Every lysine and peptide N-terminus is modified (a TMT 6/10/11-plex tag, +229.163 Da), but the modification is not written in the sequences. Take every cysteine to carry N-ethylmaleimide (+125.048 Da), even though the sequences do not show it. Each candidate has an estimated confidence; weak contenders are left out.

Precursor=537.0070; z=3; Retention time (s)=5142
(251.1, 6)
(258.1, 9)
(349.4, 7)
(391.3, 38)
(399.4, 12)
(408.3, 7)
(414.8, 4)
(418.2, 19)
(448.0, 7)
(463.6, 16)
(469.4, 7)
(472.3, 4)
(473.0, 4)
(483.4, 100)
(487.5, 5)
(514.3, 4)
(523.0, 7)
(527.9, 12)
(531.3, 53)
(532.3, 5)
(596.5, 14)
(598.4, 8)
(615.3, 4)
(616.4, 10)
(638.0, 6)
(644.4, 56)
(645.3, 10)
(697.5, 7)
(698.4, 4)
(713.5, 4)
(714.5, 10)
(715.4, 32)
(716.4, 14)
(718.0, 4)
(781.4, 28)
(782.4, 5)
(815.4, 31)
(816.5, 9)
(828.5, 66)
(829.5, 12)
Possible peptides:
1. SVISVIHLITAAR | high
Mods: only the fixed ones
Precursor error: +4.1 ppm
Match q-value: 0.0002
Protein: CDP-diacylglycerol--inositol 3-phosphatidyltransferase (Cdipt, Q8VDP6)
Residues whose order the peaks leave open: S1-S4, T10-A12
Fragment matches: 483.4 -> b7^2, 828.5 -> b6, 644.4 -> y6, 531.3 -> y5, 391.3 -> y7^2, 715.4 -> b5, 781.4 -> y7, 418.2 -> y4, 596.5 -> b9^2, 716.4 -> b5 M+1, 829.5 -> b6 M+1, 645.3 -> y6 M+1, 616.4 -> b4, 598.4 -> b4-H2O, 697.5 -> b5-H2O, 448.0 -> y8^2, 782.4 -> y7 M+1, 532.3 -> y5 M+1, 698.4 -> b5-H2O M+1, 414.8 -> b6^2, 718.0 -> b12^2, 514.3 -> y5-NH3

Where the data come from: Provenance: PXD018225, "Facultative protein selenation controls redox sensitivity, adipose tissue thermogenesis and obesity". The biological source of the sample is Mus musculus. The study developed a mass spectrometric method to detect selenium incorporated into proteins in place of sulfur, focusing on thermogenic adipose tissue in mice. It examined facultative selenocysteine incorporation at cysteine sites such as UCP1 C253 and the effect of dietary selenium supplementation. Tissue homogenized with TCEP and iodoacetamide or NEM alkylation, LysC/trypsin digestion, C18 SPE; nanoLC C18 180 min gradient, data-dependent MS/MS on Orbitrap (Fusion/Velos), some experiments with TMT SPS-MS3 quantitation. The proteins had been digested by trypsin. Run on LTQ Orbitrap Velos, fragmented with CID. Expect fragment mass errors of up to 0.5 m/z.